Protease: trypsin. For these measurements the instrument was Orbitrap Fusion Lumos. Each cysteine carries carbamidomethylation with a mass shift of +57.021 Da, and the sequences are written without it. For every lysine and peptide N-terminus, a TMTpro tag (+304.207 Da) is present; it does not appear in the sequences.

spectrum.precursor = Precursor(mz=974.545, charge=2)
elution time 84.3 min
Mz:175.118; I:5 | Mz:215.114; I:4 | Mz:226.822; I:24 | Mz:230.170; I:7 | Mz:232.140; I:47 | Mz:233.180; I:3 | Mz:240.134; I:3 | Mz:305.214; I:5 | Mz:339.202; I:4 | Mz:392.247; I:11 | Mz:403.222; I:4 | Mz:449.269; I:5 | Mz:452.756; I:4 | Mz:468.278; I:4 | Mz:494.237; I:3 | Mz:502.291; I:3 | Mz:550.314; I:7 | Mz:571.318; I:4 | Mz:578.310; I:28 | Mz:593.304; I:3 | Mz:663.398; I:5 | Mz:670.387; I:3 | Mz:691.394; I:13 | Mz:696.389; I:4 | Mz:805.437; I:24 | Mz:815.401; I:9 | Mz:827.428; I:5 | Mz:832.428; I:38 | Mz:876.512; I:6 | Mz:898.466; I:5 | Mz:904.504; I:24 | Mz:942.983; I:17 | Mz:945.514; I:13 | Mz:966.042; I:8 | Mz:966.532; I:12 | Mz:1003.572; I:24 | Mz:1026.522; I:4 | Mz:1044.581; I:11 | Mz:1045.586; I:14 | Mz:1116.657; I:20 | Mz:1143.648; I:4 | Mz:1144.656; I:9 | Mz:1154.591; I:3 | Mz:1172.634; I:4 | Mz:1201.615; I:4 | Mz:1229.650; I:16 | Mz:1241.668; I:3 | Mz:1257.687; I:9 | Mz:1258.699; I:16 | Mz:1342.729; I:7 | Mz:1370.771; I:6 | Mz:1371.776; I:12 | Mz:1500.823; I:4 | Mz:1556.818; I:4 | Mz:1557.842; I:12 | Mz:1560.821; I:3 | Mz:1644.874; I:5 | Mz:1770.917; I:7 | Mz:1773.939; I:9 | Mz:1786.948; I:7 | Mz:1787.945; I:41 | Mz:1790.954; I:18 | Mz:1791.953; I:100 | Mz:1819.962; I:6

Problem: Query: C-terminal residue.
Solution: R, arginine.

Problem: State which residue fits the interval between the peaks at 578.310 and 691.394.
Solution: The separation is 113.084, consistent with leucine or isoleucine (L/I) at residue mass 113.084.

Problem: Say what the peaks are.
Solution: y1 +R = 175.118 | y2 +G = 232.140 | y4 +FD = 494.237 | y5 +V = 593.304 | y8 +PAA = 832.428 | y9 +I = 945.514 | y10 +V = 1044.581 | y11 +V = 1143.648 | y12 +N = 1257.687 | y13 +I = 1370.771 | b1 +S = 392.247 | b2 +G = 449.269 | b3 +E = 578.310 | b4 +I = 691.394 | b5 +N = 805.437 | b6 +V = 904.504 | b7 +V = 1003.572 | b8 +I = 1116.657 | y2-NH3 = 215.114 | y8-NH3 = 815.401 | a3 = 550.314 | a4 = 663.398 | a6 = 876.512 | internal PAA = 240.134 | internal PAAV = 339.202 | tag ion = 305.214

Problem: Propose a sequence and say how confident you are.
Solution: SGEINVVIPAAVFDGR [0.99]
Another precursor seems to contribute: YLDMAQQYQHLGPLYEVPEGLR (3+, m/z 975.50): y5 = 571.318 | y6 = 670.387 | b3 = 696.389 | b4 = 827.428 | b5 = 898.466 | b6 = 1026.522 | y10 = 1172.634 | y11 = 1229.650 | y12 = 1342.729 | y15 = 1770.917